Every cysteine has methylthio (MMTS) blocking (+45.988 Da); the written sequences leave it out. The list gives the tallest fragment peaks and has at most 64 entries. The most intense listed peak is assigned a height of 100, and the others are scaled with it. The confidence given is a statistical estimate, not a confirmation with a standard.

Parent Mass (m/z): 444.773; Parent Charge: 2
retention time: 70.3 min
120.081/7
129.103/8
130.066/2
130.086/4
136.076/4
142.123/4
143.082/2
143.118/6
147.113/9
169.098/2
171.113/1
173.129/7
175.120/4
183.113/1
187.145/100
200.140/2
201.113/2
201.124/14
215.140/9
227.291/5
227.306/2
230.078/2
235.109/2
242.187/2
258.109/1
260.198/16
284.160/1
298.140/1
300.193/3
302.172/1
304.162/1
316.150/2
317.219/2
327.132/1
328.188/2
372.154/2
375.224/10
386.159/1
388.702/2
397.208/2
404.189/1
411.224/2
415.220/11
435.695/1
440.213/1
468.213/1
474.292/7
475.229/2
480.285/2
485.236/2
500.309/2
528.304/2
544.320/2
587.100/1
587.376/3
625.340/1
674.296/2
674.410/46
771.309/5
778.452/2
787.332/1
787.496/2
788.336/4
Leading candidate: TISLVDLK - 0.99
PTMs: none; Calculated mass: 887.5328 Da; Matched intensity: 72%; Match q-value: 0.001; Measured neutral mass: 887.531 Da; Residues whose order the peaks leave open: none
Peak annotations:
147.11: y1
260.20: y2
375.22: y3
474.29: y4
587.38: y5
674.41: y6
787.50: y7
215.14: b2
302.17: b3
129.10: y1-H2O
130.09: y1-NH3
242.19: y2-H2O
284.16: b3-H2O
187.15: a2
173.13: IS-CO internal
183.11: IS-H2O internal
201.12: IS internal
300.19: SLV internal
328.19: LVD internal
415.22: SLVD internal

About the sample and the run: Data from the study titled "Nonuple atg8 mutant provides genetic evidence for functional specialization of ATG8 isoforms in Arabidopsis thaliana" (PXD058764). In terms of species, the sample is from Arabidopsis thaliana. Experimental condition: strain: Col-0; material: seedlings, 7-day-old; extract: streptavidin pull-down of biotinylated proteins, on-bead trypsin digest. Digestion protease: trypsin. Instrument: Orbitrap Exploris 480 (fragmentation by HCD).